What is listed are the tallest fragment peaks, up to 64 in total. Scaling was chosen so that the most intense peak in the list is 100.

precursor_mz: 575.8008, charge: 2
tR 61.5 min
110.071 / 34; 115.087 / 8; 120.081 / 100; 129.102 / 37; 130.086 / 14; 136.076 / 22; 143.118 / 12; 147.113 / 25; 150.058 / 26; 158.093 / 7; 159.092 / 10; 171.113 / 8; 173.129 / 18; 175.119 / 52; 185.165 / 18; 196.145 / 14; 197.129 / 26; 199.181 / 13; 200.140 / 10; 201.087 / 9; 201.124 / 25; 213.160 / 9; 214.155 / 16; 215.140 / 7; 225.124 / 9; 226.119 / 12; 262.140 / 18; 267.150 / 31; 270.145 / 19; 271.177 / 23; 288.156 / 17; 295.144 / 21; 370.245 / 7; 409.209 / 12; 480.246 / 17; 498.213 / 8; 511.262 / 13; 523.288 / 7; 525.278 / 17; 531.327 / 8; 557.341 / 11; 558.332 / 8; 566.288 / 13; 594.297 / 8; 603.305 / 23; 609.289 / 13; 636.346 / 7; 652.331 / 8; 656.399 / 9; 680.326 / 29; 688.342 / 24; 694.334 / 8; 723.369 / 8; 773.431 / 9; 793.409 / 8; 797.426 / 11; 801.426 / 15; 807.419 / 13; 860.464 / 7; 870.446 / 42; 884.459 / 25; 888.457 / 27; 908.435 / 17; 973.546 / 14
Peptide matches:
- VGRPDYISLM: firm
Formula: C51H83N13O15S | Theoretical neutral mass: 1149.5852 Da | Mass error: +1.6 ppm | Cleavages seen: 5 of 9 | Observed mass: 1149.587 Da | Termini: one end was not made by the enzyme | Residues the ladder does not order: V1-D5
Peak annotations: y1 150.058, b5 525.278, b6 688.342, b7 801.426, b8 888.457, b8-H2O 870.446, a2 129.102, a7 773.431, a8 860.464, immonium Y 136.076

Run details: Protease used: trypsin. Fragmentation: HCD; instrument: Orbitrap Exploris 480.